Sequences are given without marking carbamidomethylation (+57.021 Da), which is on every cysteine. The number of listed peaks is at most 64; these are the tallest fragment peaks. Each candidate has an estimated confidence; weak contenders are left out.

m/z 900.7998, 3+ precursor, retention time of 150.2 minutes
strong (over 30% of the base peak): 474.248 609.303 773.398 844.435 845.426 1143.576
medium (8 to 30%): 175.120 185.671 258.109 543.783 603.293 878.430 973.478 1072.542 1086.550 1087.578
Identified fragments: 175.120 is y1, 474.248 is y4, 603.293 is y5, 773.398 is y7, 844.435 is y8, 1072.542 is y10, 1143.576 is y11, 845.426 is b7, 973.478 is b9, 1086.550 is b10, 258.109 is int(QE)
Rank 1: QALQQEFGALMLGGIAEVAGLEPAMR
Posterior probability: 90%
PTMs: none
Monoisotopic mass: 2699.3775 Da
Share of listed intensity explained: 81%
Bonds covered: 10 of 25
Protein match: D-isomer specific 2-hydroxyacid dehydrogenase family protein (SPO2422, Q5LQR6)
Residues: 16-41
Taxon: Ruegeria pomeroyi
Observed mass: 2699.378 Da
Order not fixed by the main ion series: Q1-F7, G8-A9, M11-I15, E17-V18, G20-L21, P23-M25

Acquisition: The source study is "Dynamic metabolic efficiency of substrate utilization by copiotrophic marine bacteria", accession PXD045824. Species listed for the study: Alteromonas macleodii and Ruegeria pomeroyi DSS-3. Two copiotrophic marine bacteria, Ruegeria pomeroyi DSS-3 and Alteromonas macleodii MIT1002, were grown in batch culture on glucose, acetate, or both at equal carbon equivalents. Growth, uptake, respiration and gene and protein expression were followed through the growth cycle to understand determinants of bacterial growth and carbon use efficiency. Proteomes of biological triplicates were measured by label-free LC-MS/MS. The sample: strain: DSS-3; material: cells; medium: acetate. Peptides were generated by digestion with trypsin. Measured on Orbitrap Fusion.